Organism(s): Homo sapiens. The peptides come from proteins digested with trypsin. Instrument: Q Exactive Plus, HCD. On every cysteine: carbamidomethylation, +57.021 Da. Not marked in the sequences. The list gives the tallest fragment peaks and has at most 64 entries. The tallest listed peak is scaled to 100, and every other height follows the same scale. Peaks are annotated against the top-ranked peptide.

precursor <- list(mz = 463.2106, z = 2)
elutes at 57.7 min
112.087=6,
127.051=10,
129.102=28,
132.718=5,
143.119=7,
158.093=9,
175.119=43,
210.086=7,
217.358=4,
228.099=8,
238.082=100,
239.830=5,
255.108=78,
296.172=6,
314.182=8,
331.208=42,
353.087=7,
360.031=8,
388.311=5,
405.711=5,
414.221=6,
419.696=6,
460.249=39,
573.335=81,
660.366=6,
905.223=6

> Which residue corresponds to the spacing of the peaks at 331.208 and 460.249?
They sit 129.041 apart, and that matches glutamate (E) (residue mass 129.043).

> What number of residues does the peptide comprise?
Residues: 8.

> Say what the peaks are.
175.119 y_1 +R, 331.208 y_3 +GV, 460.249 y_4 +E, 573.335 y_5 +I, 353.087 b_3 +S[Phospho]GQ, 158.093 y_1-NH3, 314.182 y_3-NH3, 127.051 b_2-H3PO4, 255.108 b_3-H3PO4, 414.221 prec-H3PO4^2+, 112.087 R-NH3 immonium

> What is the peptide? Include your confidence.
S[Phospho]GQIEGVR, probability 99%

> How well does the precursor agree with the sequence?
The deviation from the calculated m/z of 463.2106 is 0.0 ppm.

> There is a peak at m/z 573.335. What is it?
The signal at m/z 573.335 corresponds to y_5, namely the last 5 residues (IEGVR), charge 1+.